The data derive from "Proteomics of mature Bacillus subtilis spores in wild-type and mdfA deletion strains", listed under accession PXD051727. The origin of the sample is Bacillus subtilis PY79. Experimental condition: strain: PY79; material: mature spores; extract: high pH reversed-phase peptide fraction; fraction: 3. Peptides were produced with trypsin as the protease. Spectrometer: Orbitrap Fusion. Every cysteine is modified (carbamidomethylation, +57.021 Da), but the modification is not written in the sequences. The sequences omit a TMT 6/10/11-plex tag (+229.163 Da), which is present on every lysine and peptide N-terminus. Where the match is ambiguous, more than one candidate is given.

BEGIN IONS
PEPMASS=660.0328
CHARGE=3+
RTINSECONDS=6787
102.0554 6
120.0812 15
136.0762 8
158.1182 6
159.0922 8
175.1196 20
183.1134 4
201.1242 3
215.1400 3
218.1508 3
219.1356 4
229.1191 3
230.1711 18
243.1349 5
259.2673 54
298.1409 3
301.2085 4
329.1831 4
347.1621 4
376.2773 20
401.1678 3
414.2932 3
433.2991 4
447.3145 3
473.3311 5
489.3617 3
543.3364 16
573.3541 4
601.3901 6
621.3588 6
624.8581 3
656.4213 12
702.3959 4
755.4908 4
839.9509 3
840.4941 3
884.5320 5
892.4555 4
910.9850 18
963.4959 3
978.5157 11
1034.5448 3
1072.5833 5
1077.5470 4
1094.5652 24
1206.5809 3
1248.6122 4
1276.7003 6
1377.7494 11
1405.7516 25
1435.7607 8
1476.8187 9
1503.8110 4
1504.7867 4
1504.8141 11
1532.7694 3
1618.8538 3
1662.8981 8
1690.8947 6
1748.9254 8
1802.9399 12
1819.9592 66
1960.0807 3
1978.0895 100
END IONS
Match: ALEIVEAGIEEVWIR with a sodium ion in place of a proton (+21.982 Da); the site is not settled
How sure: 90%
Annotation: 102.0554 imm. E, 159.0922 imm. W, 175.1196 y1, 230.1711 tag ion, 301.2085 b1, 414.2932 b2, 543.3364 b3, 573.3541 y4, 656.4213 b4, 702.3959 y5, 755.4908 b5, 1072.5833 y9, 1206.5809 y10-NH3, 1276.7003 b10, 1377.7494 a11, 1405.7516 b11, 1435.7607 y12, 1476.8187 a12, 1504.8141 b12, 1662.8981 a13, 1690.8947 b13, 1978.0895 p